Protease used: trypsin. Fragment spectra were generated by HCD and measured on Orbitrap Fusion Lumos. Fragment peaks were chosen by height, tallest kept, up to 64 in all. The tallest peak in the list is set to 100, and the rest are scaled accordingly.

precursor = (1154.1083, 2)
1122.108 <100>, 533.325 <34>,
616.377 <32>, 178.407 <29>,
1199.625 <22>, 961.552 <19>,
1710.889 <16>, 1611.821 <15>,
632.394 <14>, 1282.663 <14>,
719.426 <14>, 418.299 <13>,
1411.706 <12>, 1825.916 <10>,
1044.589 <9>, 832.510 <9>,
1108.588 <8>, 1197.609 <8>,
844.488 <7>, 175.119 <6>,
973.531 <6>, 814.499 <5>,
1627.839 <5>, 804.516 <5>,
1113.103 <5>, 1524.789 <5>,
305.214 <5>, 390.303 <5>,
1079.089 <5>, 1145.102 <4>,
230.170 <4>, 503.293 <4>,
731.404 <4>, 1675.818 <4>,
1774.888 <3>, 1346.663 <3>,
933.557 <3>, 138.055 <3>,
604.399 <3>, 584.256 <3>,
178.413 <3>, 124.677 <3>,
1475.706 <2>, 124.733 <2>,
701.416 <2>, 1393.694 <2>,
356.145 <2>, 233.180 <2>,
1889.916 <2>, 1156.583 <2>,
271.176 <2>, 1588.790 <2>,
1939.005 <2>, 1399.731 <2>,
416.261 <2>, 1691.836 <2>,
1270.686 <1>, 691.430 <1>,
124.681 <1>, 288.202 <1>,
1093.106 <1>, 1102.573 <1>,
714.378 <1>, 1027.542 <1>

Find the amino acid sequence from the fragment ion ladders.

The precursor ion at m/z 1154.1083 carries charge 2+, so its neutral mass is 2306.202 Da.

The y ladder begins at 19.018 (water plus a proton) and is read from the C-terminus:
y1 175.119: +156.101 = R
y2 288.202: +113.083 = L/I
y3 416.261: +128.059 = Q
y4 503.293: +87.032 = S
y5 616.377: +113.084 = L/I
y6 731.404: +115.027 = D
y7 844.488: +113.084 = L/I
y8 973.531: +129.043 = E
y9 1102.573: +129.042 = E
y10 1199.625: +97.052 = P
y11 1346.663: +147.038 = M(+15.99)
y12 1475.706: +129.043 = E
y13 1588.790: +113.084 = L/I
y14 1675.818: +87.028 = S
y15 1774.888: +99.070 = V
y16 1889.916: +115.028 = D
Step from the final y ion to the whole peptide (MH+): 417.29 = L/I with the terminal +304.21

From the N-terminus, the b series, with one proton (1.007) as its origin:
b1 418.299: +417.292 = L/I with the terminal +304.21
b2 533.325: +115.026 = D
b3 632.394: +99.069 = V
b4 719.426: +87.032 = S
b5 832.510: +113.084 = L/I
b6 961.552: +129.042 = E
b7 1108.588: +147.036 = M(+15.99)
b 1691.836: +583.248 = a gap, left open

The peptide comes out as (tmtpro)-LDVSIEM(ox)PEELDISQLR, calculated mass 2306.200 Da. The mass differences alone cannot distinguish L from I.

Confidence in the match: 99%
Peak annotations: y(1) at 175.119, y(2) at 288.202, y(3) at 416.261, y(4) at 503.293, y(5) at 616.377, y(6) at 731.404, y(7) at 844.488, y(8) at 973.531, y(9) at 1102.573, y(10) at 1199.625, y(11) at 1346.663, y(12) at 1475.706, y(13) at 1588.790, y(14) at 1675.818, y(15) at 1774.888, y(16) at 1889.916, b(1) at 418.299, b(2) at 533.325, b(3) at 632.394, b(4) at 719.426, b(5) at 832.510, b(6) at 961.552, b(7) at 1108.588, b(12) at 1691.836, y(2)-NH3 at 271.176, y(6)-NH3 at 714.378, y(11)-CH4SO at 1282.663, y(12)-CH4SO at 1411.706, y(13)-CH4SO at 1524.789, y(14)-CH4SO at 1611.821, y(15)-CH4SO at 1710.889, y(16)-CH4SO at 1825.916, b(4)-H2O at 701.416, b(5)-H2O at 814.499, b(7)-CH4SO at 1044.589, b(9)-CH4SO at 1270.686, b(10)-CH4SO at 1399.731, b(12)-CH4SO at 1627.839, a(1) at 390.303, a(3) at 604.399, a(4) at 691.430, a(5) at 804.516, a(6) at 933.557, prec-CH4SO++ at 1122.108, prec-H2O++ at 1145.102, PEE internal at 356.145, PEELD internal at 584.256, cleaved tag at 305.214